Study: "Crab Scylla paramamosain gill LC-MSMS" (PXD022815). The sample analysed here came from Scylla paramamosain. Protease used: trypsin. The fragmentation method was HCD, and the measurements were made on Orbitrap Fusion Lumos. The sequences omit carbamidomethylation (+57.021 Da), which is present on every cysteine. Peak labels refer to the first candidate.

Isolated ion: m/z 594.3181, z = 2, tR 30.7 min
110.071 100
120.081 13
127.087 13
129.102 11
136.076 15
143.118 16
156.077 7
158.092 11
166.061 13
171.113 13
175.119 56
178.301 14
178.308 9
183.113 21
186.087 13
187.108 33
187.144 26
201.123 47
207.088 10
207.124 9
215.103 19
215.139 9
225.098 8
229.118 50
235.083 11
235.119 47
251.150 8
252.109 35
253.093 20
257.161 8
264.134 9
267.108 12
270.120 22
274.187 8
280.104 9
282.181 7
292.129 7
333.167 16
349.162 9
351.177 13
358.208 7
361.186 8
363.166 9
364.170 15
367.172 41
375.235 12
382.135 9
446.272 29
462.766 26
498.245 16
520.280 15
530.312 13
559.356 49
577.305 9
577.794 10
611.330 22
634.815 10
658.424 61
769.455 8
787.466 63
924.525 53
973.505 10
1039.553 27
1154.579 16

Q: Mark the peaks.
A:
  270.120 y2 +HN
  367.172 y3 +P
  577.305 y5 +PI
  252.109 b2 +HN
  351.177 b3 +V
  498.245 b4 +F
  611.330 b5 +I
  253.093 y2-NH3
  349.162 y3-H2O
  235.083 b2-NH3
  333.167 b3-H2O
  361.186 internal NVF
  110.071 imm. H
  120.081 imm. F

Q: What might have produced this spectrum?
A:
1. HNVFIPIPHN	0.99